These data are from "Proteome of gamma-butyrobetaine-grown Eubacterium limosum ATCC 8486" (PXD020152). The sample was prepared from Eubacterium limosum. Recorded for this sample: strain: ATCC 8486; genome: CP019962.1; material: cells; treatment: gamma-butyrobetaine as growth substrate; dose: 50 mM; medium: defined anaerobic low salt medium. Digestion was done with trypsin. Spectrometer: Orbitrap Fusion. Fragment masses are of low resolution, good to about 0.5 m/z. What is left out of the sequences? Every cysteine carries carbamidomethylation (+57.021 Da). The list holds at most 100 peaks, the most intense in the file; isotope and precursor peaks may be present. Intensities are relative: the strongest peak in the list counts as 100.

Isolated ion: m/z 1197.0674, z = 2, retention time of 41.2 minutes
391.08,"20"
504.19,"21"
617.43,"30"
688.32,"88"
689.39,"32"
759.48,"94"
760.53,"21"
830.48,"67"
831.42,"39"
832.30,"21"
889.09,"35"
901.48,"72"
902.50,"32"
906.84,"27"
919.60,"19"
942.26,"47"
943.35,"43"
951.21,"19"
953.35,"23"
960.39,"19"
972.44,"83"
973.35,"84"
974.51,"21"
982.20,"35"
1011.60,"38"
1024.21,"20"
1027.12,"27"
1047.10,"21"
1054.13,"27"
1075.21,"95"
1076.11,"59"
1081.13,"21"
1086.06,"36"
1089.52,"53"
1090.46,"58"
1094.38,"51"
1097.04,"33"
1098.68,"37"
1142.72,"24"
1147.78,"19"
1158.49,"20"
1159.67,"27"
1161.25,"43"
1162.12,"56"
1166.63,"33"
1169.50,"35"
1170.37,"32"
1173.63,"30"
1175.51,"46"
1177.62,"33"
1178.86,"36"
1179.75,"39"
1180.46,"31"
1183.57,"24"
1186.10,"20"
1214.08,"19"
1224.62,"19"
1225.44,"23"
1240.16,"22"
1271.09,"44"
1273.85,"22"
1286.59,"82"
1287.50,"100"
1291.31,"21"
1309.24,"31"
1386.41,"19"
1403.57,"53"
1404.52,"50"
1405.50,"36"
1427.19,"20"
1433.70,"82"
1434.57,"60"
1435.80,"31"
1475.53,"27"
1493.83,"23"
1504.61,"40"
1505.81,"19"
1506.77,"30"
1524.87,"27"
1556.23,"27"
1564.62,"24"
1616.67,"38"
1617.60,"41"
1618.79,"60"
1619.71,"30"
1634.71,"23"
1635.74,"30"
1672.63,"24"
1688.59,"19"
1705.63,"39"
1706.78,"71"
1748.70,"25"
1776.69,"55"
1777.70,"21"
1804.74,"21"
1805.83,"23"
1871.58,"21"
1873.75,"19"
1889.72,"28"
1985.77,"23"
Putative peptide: EDWGTGENAFSNIAAAAALLDEK
P(correct): 99%
Runners-up: -
Modifications: none
Monoisotopic mass: 2392.1183 Da
Share of listed intensity explained: 45%
Bonds covered: 16 of 22
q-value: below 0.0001
Precursor neutral mass: 2392.120 Da
Explained peaks:
m/z 391.08: y3
m/z 504.19: y4
m/z 617.43: y5
m/z 688.32: y6
m/z 689.39: y6 13C
m/z 759.48: y7
m/z 760.53: y7 13C
m/z 830.48: y8
m/z 831.42: y8 13C
m/z 901.48: y9
m/z 902.50: y9 13C
m/z 942.26: b9-H2O
m/z 953.35: y19²⁺
m/z 960.39: b9
m/z 972.44: y10
m/z 982.20: y20²⁺
m/z 1075.21: y21²⁺
m/z 1286.59: y13
m/z 1403.57: b13-H2O
m/z 1404.52: b13-H2O 13C
m/z 1433.70: y14
m/z 1434.57: y14 13C
m/z 1475.53: b14-NH3
m/z 1504.61: y15
m/z 1505.81: y15 13C
m/z 1616.67: b16-H2O
m/z 1617.60: b16-H2O 13C
m/z 1618.79: y16
m/z 1619.71: y16 13C
m/z 1634.71: b16
m/z 1688.59: b17-NH3
m/z 1705.63: b17
m/z 1748.70: a18
m/z 1776.69: b18
m/z 1777.70: b18 13C
m/z 1804.74: y18
m/z 1805.83: y18 13C
m/z 1889.72: b19